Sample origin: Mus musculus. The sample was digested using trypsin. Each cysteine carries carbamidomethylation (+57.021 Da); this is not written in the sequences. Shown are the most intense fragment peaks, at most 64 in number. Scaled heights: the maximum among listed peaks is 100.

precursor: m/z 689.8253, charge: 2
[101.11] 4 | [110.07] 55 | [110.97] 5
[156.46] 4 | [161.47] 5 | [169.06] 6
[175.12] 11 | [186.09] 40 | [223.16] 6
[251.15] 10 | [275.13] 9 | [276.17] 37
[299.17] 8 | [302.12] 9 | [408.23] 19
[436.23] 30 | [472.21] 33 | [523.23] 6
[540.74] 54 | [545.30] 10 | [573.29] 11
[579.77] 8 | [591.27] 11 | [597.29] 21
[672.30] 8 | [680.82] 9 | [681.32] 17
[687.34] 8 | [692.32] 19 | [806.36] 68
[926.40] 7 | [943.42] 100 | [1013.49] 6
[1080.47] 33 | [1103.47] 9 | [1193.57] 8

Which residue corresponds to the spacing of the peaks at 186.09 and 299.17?
For a gap of 113.08, the match is leucine or isoleucine (L/I), with residue mass 113.08.

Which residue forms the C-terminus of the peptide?
The residue is arginine (R).

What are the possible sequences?
#1 GQLHHNTGEETR (confidence 0.99)

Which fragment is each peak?
y1 = 175.12; y2 = 276.17; y5 = 591.27; y6 = 692.32; y7 = 806.36; y8 = 943.42; y8 2+ = 472.21; y9 = 1080.47; y9 2+ = 540.74; y10 = 1193.57; y10 2+ = 597.29; b2 = 186.09; b3 = 299.17; b4 = 436.23; b5 = 573.29; b6 = 687.34; y8-NH3 = 926.40; b2-NH3 = 169.06; a4 = 408.23; a5 = 545.30; prec-H2O 2+ = 680.82; prec-NH3 2+ = 681.32; int LH-CO = 223.16; int LH = 251.15; int HH = 275.13; Imm-H = 110.07

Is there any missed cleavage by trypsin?
There are none.

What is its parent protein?
Alkaline phosphatase, tissue-nonspecific isozyme (Alpl, P09242), residues 75 to 86; the same sequence is also encoded elsewhere (other genes: 1).

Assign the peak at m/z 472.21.
Ion y8 2+ is the peak at m/z 472.21: the last 8 residues (HNTGEETR), charge 2+.